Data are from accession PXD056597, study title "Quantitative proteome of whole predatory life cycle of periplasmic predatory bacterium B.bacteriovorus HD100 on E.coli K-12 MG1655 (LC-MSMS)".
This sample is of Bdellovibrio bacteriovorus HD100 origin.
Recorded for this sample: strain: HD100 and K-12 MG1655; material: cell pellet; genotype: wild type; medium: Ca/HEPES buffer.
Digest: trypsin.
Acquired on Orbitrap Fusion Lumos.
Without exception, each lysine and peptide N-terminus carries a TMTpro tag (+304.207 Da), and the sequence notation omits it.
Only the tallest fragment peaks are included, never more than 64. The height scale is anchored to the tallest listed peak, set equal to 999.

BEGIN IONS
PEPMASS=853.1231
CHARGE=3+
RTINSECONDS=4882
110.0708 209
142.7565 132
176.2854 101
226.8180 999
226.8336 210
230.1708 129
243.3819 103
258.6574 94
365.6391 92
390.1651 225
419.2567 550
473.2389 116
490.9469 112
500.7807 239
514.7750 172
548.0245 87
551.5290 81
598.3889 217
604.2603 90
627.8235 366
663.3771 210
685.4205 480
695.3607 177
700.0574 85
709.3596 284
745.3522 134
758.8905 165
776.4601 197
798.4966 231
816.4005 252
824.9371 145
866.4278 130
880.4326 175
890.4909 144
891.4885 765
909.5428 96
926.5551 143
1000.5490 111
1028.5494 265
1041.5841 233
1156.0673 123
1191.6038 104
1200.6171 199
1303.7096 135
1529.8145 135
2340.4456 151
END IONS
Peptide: NPFIDHPEYVDQISKF
Certainty: very high
Mods: only the fixed ones; Chemical formula: C107[13C]14H179N23[15N]4O33; Precursor error: -1.4 ppm; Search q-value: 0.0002; Organism: Bdellovibrio bacteriovorus; Residues whose order the peaks leave open: P2-F3, P7-E8, K15-F16
Fragment ions: imm(H) at 110.0708; internal-PEY at 390.1651; b1 at 419.2567; internal-PFID at 473.2389; b6(2+) at 514.7750; y2 at 598.3889; internal-PEYVD at 604.2603; b8(2+) at 627.8235; b3 at 663.3771; y3 at 685.4205; b9(2+) at 709.3596; b10(2+) at 758.8905; b4 at 776.4601; y4 at 798.4966; b11(2+) at 816.4005; y11-H2O(2+) at 824.9371; b12(2+) at 880.4326; b5 at 891.4885; y5-NH3 at 909.5428; y5 at 926.5551; a6 at 1000.5490; b6 at 1028.5494; y6 at 1041.5841; y8 at 1303.7096; y10 at 1529.8145